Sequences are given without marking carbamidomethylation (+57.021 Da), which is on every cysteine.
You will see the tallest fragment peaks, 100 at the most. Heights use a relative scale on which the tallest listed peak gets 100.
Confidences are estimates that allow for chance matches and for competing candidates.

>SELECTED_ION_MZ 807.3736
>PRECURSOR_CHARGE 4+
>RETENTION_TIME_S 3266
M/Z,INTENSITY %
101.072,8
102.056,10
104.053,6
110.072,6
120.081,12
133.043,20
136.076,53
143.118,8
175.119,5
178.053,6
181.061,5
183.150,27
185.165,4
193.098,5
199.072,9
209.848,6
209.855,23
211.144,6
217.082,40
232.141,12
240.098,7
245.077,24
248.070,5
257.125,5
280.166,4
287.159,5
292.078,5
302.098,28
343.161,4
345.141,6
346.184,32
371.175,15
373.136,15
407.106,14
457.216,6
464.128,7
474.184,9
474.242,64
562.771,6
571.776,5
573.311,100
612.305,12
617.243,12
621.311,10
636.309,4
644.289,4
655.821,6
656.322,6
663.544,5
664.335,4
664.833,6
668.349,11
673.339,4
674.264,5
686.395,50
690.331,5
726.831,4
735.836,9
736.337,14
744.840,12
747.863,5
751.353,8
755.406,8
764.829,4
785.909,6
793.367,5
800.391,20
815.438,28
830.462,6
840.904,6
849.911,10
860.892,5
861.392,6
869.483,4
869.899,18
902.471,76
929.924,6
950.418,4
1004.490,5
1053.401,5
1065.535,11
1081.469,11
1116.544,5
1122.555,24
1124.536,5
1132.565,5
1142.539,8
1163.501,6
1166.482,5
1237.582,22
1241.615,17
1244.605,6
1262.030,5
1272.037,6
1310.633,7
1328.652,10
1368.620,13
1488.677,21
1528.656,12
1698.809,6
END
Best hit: DEGATGLRPSGTVSCPICMDGYSEIVQNGR, 99%
Mods: only the fixed ones
Formula: C131H212N40O49S3
Bond coverage: 24 of 29
Residues whose order the peaks leave open: D1-E2, G6-L7, P9-T12
Fragment ions:
y(1): 175.119
y(2): 232.141
y(3): 346.184
y(4): 474.242
y(5): 573.311
y(5)++: 287.159
y(6): 686.395
y(7): 815.438
y(8): 902.471
y(9): 1065.535
y(10): 1122.555
y(11): 1237.582
y(12): 1368.620
y(13): 1528.656
y(13)++: 764.829
y(15)++: 869.899
b(2): 245.077
b(3): 302.098
b(4): 373.136
b(5): 474.184
b(7): 644.289
b(8): 800.391
b(12): 1142.539
b(12)++: 571.776
b(13): 1241.615
b(13)++: 621.311
b(14): 1328.652
b(14)++: 664.833
b(15): 1488.677
b(15)++: 744.840
b(16)++: 793.367
b(17): 1698.809
b(17)++: 849.911
b(18)++: 929.924
b(21)++: 1081.469
y(4)-NH3: 457.216
y(15)-H2O++: 860.892
y(15)-NH3++: 861.392
b(12)-H2O: 1124.536
b(12)-H2O++: 562.771
b(13)-H2O++: 612.305
b(14)-H2O: 1310.633
b(14)-H2O++: 655.821
b(15)-H2O++: 735.836
b(17)-H2O++: 840.904
b(24)-H2O++: 1262.030
a(2): 217.082
a(4): 345.141
internal PI-CO: 183.150
internal PI: 211.144
internal SC: 248.070
internal CM: 292.078
internal PSGT: 343.161
internal CPI: 371.175
internal CMD: 407.106
internal CMDG: 464.128
internal PICMD: 617.243
internal PICMDG: 674.264
immonium Q: 101.072
immonium E: 102.056
immonium M: 104.053
immonium C(cam): 133.043
immonium Y: 136.076
b(14)-H2O++ isotope: 656.322
b(15)-H2O++ isotope: 736.337

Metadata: The sample originates from Homo sapiens. Deep site-specific mapping of SUMO2/3 acceptor lysines in human U2OS cells using a lysine-deficient (K0) SUMO enrichment strategy, with analysis of co-modification by phosphorylation and other PTMs. Replicate preparations in several series were analysed both unfractionated and as peptide fractions. The sample: strain: U2OS; material: cells; method: Q Exactive HF; fraction: F4. The protease used was trypsin. Ion dissociation was performed by HCD.